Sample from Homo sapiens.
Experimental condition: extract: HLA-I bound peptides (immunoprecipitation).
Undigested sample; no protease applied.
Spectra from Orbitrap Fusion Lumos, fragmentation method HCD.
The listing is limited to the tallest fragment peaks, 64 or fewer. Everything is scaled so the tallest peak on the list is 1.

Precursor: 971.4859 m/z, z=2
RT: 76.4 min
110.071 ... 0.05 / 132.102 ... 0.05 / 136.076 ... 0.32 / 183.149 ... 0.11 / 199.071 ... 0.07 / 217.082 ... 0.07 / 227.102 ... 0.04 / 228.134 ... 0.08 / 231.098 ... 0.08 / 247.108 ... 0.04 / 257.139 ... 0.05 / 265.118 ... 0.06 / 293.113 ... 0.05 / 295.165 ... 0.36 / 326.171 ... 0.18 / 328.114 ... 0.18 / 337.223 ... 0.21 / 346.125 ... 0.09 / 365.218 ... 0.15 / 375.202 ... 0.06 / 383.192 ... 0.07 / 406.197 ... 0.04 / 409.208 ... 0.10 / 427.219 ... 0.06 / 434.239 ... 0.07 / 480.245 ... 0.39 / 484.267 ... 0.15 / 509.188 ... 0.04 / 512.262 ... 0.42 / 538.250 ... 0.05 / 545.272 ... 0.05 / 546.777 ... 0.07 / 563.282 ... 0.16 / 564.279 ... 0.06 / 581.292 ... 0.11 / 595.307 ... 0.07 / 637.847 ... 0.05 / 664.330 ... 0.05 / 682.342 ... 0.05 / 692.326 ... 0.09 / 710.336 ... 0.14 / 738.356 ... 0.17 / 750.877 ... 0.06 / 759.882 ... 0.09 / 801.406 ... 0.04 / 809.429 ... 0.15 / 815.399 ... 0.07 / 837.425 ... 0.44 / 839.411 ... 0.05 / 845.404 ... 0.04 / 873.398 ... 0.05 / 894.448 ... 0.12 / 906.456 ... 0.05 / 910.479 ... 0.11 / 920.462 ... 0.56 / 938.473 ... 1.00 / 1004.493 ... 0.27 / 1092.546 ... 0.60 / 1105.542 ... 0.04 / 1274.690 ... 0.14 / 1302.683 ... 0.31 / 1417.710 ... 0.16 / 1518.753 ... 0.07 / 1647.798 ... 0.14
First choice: VQFHPEVTPGPIDTEYL, 0.99
Molecular formula: C90H132N20O28; Calculated mass: 1940.9520 Da; Precursor mass error: +2.7 ppm; Cleavages seen: 13 of 16; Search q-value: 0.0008; Protein's organism: Homo sapiens; Observed mass: 1940.957 Da
Interpreted peaks:
110.071 ... 0.05 (Imm-H) / 132.102 ... 0.05 (y1) / 136.076 ... 0.32 (Imm-Y) / 183.149 ... 0.11 (n/a) / 199.071 ... 0.07 (DT-H2O internal) / 217.082 ... 0.07 (DT internal) / 227.102 ... 0.04 (PE internal) / 228.134 ... 0.08 (b2) / 231.098 ... 0.08 (TE internal) / 247.108 ... 0.04 (n/a) / 257.139 ... 0.05 (n/a) / 265.118 ... 0.06 (EY-CO internal) / 293.113 ... 0.05 (EY internal) / 295.165 ... 0.36 (y2) / 326.171 ... 0.18 (PEV internal) / 328.114 ... 0.18 (DTE-H2O internal) / 337.223 ... 0.21 (n/a) / 346.125 ... 0.09 (DTE internal) / 365.218 ... 0.15 (PGPI internal) / 375.202 ... 0.06 (b3) / 383.192 ... 0.07 (GPID internal) / 406.197 ... 0.04 (y3-H2O) / 409.208 ... 0.10 (n/a) / 427.219 ... 0.06 (PEVT internal) / 434.239 ... 0.07 (n/a) / 480.245 ... 0.39 (PGPID internal) / 484.267 ... 0.15 (a4) / 509.188 ... 0.04 (DTEY internal) / 512.262 ... 0.42 (b4) / 538.250 ... 0.05 (n/a) / 545.272 ... 0.05 (n/a) / 546.777 ... 0.07 (b10^2+) / 563.282 ... 0.16 (n/a) / 564.279 ... 0.06 (n/a) / 581.292 ... 0.11 (PEVTPG internal) / 595.307 ... 0.07 (b11^2+) / 637.847 ... 0.05 (n/a) / 664.330 ... 0.05 (n/a) / 682.342 ... 0.05 (n/a) / 692.326 ... 0.09 (n/a) / 710.336 ... 0.14 (n/a) / 738.356 ... 0.17 (b6) / 750.877 ... 0.06 (b14-H2O^2+) / 759.882 ... 0.09 (b14^2+) / 801.406 ... 0.04 (n/a) / 809.429 ... 0.15 (a7) / 815.399 ... 0.07 (b15-H2O^2+) / 837.425 ... 0.44 (b7) / 839.411 ... 0.05 (n/a) / 845.404 ... 0.04 (n/a) / 873.398 ... 0.05 (n/a) / 894.448 ... 0.12 (n/a) / 906.456 ... 0.05 (n/a) / 910.479 ... 0.11 (a8) / 920.462 ... 0.56 (b8-H2O) / 938.473 ... 1.00 (b8) / 1004.493 ... 0.27 (y9) / 1092.546 ... 0.60 (b10) / 1105.542 ... 0.04 (y10) / 1274.690 ... 0.14 (a12) / 1302.683 ... 0.31 (b12) / 1417.710 ... 0.16 (b13) / 1518.753 ... 0.07 (b14) / 1647.798 ... 0.14 (b15)